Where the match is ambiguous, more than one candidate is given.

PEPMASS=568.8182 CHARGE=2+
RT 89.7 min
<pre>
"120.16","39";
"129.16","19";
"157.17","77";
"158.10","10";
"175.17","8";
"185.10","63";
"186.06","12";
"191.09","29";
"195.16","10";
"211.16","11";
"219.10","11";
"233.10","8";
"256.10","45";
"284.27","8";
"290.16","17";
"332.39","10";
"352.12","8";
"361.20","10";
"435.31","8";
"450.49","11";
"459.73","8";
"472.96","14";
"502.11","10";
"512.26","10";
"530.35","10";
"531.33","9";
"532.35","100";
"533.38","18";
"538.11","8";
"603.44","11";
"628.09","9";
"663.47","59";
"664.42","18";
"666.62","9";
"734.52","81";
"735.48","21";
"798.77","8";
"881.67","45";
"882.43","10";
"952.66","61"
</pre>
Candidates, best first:
#1 ALAFAMPFLR (prob. 99%)
Modified residues: none
Formula: C55H85N13O11S
Monoisotopic mass: 1135.6212 Da
Error: +0.5 ppm
Bonds covered: 7 of 9
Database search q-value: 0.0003
Protein match: Universal stress protein (BK022_10360, A0A1S1P5Z4)
Residues: 182-191
Protein's organism: Methylorubrum extorquens
Neutral mass: 1135.622 Da
Stretches of unproven order: A1-L2, F8-L9
Interpreted peaks: 175.17 [y1]; 435.31 [y3]; 532.35 [y4]; 663.47 [y5]; 332.39 [y5++]; 734.52 [y6]; 881.67 [y7]; 952.66 [y8]; 185.10 [b2]; 256.10 [b3]; 157.17 [a2 or y1-H2O]; 120.16 [immonium F]; 533.38 [y4 isotope]; 664.42 [y5 isotope]; 735.48 [y6 isotope]

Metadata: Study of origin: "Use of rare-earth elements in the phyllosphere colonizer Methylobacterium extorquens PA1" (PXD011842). Species of origin: Methylorubrum extorquens PA1. Recorded for this sample: strain: PA1; material: bacterial cells. The protein sample was treated with trypsin for digestion. Tandem mass spectra were obtained on Orbitrap Fusion by means of HCD fragmentation. The fragment scans are low resolution (about ±0.5 m/z).